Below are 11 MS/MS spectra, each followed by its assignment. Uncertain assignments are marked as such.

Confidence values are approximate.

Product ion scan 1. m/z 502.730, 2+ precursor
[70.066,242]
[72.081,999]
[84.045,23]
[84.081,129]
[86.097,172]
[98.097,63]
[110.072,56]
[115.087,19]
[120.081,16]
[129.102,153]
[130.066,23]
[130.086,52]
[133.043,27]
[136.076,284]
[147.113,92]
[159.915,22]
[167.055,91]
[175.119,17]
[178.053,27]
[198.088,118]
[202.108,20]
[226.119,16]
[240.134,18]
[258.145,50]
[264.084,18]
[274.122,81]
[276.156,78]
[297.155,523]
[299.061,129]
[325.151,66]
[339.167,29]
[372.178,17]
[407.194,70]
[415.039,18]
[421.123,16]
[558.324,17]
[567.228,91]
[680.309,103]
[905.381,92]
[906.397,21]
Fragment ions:
72.081  imm(V)
297.155  a4
86.097  imm(L/I)
129.102  y1-H2O
84.081  imm(K-NH3)
680.309  y5
905.381  y8
147.113  y1
567.228  y4
274.122  int(LC[+57.0215])
276.156  y2
407.194  y3
325.151  b4
130.086  y1-NH3
258.145  y2-H2O
339.167  int(D[-18.0106]GAL)
133.043  imm(C(cam))
84.045  imm(E-H2O)
226.119  a3
421.123  int(C[+57.0215]ME)
Peptide call: VD[-18.0106]GALC[+57.0215]MEK (0.85); else none of these (0.15)
Modified residues: dehydration on D2 and carbamidomethylation on C6 | Theoretical neutral mass: 1003.4467 Da | Bond coverage: 6 of 8 | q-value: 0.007 | Order taken from the database: D2-A4

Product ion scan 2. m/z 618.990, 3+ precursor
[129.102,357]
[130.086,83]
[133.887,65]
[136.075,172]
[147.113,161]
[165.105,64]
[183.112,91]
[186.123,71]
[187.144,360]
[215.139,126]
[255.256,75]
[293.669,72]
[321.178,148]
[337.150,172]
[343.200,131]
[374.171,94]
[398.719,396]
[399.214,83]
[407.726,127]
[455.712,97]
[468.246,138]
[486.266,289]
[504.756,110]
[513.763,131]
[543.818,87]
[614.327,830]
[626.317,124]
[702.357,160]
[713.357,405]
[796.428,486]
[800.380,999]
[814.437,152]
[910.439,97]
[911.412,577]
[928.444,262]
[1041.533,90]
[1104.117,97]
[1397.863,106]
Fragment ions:
800.380  y8
614.327  b6
911.412  y9-NH3
796.428  b8-H2O
713.357  y7
398.719  b8-H2O 2+
187.144  int(TI-CO)
129.102  y1-H2O
486.266  b5
928.444  y9
147.113  y1
814.437  b8
321.178  y3
468.246  y4
343.200  int(TIQ)
407.726  b8 2+
215.139  int(TI)
626.317  y6
455.712  y9-H2O 2+
910.439  y9-H2O
1041.533  y10
130.086  y1-NH3
399.214  b8-NH3 2+
186.123  int(GK)
Peptide call: [+57.0215]-TGKAAQVTIQSSGTFSSK (0.40); else TGK[+57.0215]AAQVTIQSSGTFSSK (0.30); else none of these (0.30)
The doubt is over which residue is modified.

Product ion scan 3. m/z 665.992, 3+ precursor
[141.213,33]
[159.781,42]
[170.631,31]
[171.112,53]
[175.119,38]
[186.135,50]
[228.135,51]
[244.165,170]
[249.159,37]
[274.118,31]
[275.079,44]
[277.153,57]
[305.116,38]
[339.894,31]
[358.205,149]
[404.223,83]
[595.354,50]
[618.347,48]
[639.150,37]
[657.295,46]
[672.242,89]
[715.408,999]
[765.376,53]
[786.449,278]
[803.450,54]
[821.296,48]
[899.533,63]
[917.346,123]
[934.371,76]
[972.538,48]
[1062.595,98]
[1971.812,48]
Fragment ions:
715.408  y7
786.449  y8
358.205  y7 2+
917.346  b8-NH3
1062.595  y10
672.242  b6-H2O
404.223  y4
934.371  b8
899.533  y9
277.153  int(IY)
821.296  b7
618.347  y6
275.079  b2
175.119  y1
249.159  int(IY-CO)
Peptide call: [+57.0215]-GC[+57.0215]GEQTMIYLAPTLAASR (0.60); else GC[+57.0215]GE[+57.0215]QTMIYLAPTLAASR (0.10); else none of these (0.30)
The doubt is over which residue is modified.

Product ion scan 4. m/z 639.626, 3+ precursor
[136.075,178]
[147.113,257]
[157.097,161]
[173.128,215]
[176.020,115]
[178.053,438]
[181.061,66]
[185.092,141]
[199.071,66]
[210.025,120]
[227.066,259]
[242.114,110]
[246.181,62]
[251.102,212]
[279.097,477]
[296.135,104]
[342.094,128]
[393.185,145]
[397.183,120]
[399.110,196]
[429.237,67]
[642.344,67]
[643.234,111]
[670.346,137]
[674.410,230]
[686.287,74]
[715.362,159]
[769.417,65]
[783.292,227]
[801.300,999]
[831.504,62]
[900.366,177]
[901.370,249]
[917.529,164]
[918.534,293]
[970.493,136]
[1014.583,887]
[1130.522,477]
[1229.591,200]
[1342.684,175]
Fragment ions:
1130.522  y9
227.066  b2-H2O
147.113  y1
1229.591  y10
399.110  b4-H2O
1342.684  y11
715.362  y12 2+
670.346  y5
970.493  y8
342.094  b3-H2O
Peptide call: EDDGASIVC[+57.0215]SVNH[+57.0215]ESLK (0.30); else EDDGASIVC[+57.0215]SVNHE[+57.0215]SLK (0.10); else none of these (0.60)
The doubt is over which residue is modified.

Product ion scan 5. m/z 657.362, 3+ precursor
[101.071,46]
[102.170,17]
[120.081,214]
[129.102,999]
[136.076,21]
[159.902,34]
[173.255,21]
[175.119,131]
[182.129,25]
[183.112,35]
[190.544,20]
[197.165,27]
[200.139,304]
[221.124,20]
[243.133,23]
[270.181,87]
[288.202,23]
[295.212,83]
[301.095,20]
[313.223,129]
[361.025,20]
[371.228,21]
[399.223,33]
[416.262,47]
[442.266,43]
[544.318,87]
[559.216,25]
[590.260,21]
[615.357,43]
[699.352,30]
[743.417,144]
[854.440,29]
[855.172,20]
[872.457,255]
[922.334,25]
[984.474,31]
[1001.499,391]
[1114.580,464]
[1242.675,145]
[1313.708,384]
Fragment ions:
872.457  y13 2+
120.081  imm(F)
175.119  y1
416.262  y3
101.071  imm(Q)
699.352  b11 2+
288.202  y2
Peptide call: KPMLFDRHLC[+57.0215]VRQLR isolated at M+1 (0.85); else none of these (0.15)
Modified residues: carbamidomethylation on C10 | Theoretical neutral mass: 1968.0662 Da | Bond coverage: 5 of 14 | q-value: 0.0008 | Order taken from the database: K1-P2, M3-V11

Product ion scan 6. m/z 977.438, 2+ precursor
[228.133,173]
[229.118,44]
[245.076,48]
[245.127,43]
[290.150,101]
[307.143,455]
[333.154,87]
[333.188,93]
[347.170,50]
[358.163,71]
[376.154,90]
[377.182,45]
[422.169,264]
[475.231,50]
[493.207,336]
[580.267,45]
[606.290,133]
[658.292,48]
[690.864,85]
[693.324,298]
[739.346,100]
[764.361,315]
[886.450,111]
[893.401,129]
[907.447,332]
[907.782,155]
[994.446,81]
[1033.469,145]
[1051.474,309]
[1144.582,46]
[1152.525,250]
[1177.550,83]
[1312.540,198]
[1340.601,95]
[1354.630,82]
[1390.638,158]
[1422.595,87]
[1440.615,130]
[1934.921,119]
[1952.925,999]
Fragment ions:
1390.638  b14
1033.469  b11
886.450  b10
290.150  b3
347.170  b4
475.231  b5
658.292  b8-H2O
Peptide call: AAFGQGSGPIM[+15.9949]LDEVQC[+57.0215]TG (0.85); else none of these (0.15)
Modified residues: oxidation on M11 and carbamidomethylation on C17 | Theoretical neutral mass: 1952.8608 Da | Bond coverage: 6 of 18 | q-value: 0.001 | Order taken from the database: A1-F3, G6-I10, L12-E14, V15-G19

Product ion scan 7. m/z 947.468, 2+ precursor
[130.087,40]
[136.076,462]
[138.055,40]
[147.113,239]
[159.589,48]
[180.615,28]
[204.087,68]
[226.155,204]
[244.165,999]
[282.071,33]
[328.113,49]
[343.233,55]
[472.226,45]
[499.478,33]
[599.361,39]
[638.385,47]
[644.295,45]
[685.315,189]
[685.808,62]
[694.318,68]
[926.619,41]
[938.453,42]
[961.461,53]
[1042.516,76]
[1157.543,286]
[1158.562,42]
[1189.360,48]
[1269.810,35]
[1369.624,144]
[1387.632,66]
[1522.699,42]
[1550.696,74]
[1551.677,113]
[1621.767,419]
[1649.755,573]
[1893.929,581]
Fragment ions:
244.165  y2
1649.755  b13
136.076  imm(Y)
1621.767  a13
147.113  y1
226.155  y2-H2O
1550.696  b12
343.233  y3
1522.699  a12
938.453  precursor-NH3 2+
130.087  y1-NH3
Peptide call: QM[+15.9949]HDFYKERGLEVPK isolated at M+1 (0.35); else none of these (0.65)

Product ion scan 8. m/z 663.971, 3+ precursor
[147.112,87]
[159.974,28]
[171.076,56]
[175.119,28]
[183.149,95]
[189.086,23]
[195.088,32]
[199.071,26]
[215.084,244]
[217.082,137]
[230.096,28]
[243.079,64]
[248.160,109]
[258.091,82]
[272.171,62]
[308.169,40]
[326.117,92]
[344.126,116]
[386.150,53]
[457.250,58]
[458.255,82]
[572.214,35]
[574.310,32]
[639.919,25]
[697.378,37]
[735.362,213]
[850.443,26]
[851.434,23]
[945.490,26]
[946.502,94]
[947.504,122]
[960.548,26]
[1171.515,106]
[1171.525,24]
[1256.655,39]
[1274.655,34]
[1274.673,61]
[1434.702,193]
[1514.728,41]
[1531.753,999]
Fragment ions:
1531.753  y13
215.084  a2
1434.702  y12
217.082  int(TD)
344.126  b3
248.160  y2
326.117  b3-H2O
147.112  y1
258.091  int(PC[+57.0215])
243.079  b2
1274.673  y11
386.150  int(PC[+57.0215]Q)
1514.728  y13-NH3
1256.655  y11-H2O
572.214  int(PC[+57.0215]QAD)
230.096  int(PC[+57.0215]-CO)
199.071  int(TD-H2O)
960.548  y8
189.086  int(TD-CO)
Peptide call: C[+39.9949]VTDPC[+57.0215]QADTIRNDITK (0.75); else none of these (0.25)

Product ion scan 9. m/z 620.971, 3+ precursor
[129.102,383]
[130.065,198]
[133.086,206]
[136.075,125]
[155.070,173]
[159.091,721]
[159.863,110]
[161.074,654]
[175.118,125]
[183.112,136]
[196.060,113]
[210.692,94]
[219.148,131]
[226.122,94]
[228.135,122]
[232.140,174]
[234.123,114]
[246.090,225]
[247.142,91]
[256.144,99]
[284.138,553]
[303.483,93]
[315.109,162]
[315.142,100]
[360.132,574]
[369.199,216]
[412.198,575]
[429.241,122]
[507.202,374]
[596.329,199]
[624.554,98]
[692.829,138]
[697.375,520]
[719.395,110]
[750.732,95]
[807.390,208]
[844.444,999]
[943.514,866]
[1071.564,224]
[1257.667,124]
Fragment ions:
844.444  y7
943.514  y8
159.091  imm(W)
161.074  a1
412.198  int(PWQ)
360.132  b3
284.138  int(PW)
697.375  y6
507.202  b4
246.090  b2
1071.564  y9
369.199  y3
596.329  y5
232.140  y2
219.148  int(VF-CO)
175.118  y1
1257.667  y10
228.135  int(QV)
315.142  int(WQ)
256.144  int(PW-CO)
247.142  int(VF)
Peptide call: [+57.0215]-MGNFPWQVFTNIHGR (0.70); else none of these (0.30)

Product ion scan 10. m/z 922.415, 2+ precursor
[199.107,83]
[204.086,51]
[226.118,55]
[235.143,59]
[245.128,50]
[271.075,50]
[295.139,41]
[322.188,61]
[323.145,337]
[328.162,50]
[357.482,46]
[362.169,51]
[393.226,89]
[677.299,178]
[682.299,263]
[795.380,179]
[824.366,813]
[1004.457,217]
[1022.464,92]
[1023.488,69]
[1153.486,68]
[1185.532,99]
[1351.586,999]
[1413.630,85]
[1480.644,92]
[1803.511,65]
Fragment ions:
1351.586  y11
682.299  y5
795.380  y6
1480.644  y12
393.226  y3
199.107  int(PT)
1153.486  y9
322.188  y2
Peptide call: TYVEPTNDEIC[+57.0215]EAFR (0.99)
Modified residues: carbamidomethylation on C11 | Theoretical neutral mass: 1842.8094 Da | Bond coverage: 7 of 14 | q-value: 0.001 | Order taken from the database: T1-V3, P5-T6, N7-E9, C11-E12, F14-R15

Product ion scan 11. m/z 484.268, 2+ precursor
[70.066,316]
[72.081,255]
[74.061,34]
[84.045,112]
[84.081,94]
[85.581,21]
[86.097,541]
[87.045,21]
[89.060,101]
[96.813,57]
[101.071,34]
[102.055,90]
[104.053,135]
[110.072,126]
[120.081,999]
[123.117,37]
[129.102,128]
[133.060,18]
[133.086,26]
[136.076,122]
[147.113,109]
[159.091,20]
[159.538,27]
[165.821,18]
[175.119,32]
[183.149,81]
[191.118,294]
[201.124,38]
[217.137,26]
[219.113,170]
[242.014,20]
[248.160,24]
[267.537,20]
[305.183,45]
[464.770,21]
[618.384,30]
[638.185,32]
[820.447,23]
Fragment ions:
120.081  imm(F)
86.097  imm(L/I)
191.118  a2
219.113  b2
104.053  imm(M)
129.102  y1-H2O
147.113  y1
84.081  imm(K-NH3)
305.183  y3
201.124  y4-NH3 2+
74.061  imm(T)
618.384  y6
248.160  y2
820.447  y8
Peptide call: FAMLSLGTK (0.85); else none of these (0.15)
Modified residues: none | Theoretical neutral mass: 966.5208 Da | Bond coverage: 6 of 8 | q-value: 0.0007 | Order taken from the database: L4-L6

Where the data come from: Source organism: Homo sapiens. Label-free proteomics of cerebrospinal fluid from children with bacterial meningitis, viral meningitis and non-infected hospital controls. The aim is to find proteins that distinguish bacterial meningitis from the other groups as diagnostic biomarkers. The proteins had been digested by trypsin. Instrument = Q Exactive. Fragment m/z values are singly charged equivalents where a charge could be assigned, and as recorded otherwise.